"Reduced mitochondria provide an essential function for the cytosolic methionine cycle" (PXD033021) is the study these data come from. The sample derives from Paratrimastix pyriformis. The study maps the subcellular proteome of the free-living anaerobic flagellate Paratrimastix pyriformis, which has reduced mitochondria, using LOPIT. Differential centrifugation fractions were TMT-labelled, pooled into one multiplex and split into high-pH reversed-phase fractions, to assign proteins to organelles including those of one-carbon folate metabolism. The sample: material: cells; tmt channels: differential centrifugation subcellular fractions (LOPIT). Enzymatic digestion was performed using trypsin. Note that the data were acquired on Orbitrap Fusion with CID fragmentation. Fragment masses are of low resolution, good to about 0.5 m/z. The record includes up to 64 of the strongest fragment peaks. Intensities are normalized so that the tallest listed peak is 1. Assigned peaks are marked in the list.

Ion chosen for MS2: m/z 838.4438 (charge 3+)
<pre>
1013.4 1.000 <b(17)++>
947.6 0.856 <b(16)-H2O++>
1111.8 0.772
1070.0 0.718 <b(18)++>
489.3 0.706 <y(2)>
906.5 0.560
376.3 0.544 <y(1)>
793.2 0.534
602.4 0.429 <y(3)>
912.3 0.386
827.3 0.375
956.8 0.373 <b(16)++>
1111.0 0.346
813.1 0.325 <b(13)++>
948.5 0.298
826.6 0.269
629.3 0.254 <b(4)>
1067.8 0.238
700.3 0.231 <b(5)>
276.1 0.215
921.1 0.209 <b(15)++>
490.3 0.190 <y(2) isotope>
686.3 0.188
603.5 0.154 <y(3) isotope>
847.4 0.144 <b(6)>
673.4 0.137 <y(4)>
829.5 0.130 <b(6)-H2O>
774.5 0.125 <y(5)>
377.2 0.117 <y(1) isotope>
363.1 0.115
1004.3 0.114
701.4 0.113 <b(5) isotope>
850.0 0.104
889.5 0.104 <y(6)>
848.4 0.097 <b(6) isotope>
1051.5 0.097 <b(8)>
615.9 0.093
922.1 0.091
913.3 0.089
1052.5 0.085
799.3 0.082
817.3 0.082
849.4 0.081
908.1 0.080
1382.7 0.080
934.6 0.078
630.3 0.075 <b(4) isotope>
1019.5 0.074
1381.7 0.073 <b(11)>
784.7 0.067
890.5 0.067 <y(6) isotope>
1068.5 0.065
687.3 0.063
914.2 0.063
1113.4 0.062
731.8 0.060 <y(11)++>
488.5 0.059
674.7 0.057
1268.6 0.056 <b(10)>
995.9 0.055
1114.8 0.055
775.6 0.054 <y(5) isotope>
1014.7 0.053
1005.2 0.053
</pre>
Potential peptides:
#1 [+229.1629]-AQTVAFGM[+15.9949]GC[+57.0215]LNEDTAILK[+229.1629], 99%
Elemental formula: C103[13C]8H183N25[15N]2O34S2; Calculated mass: 2512.3071 Da; Precursor error: +1.0 ppm; Bonds covered: 12 of 18; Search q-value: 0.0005; Protein: P protein (PAPYR_6543, A0ABQ8UK75); Taxon: Paratrimastix pyriformis; Measured neutral mass: 2512.310 Da; Residues the ladder does not order: A1-V4, G7-M8, G9-C10, N12-E13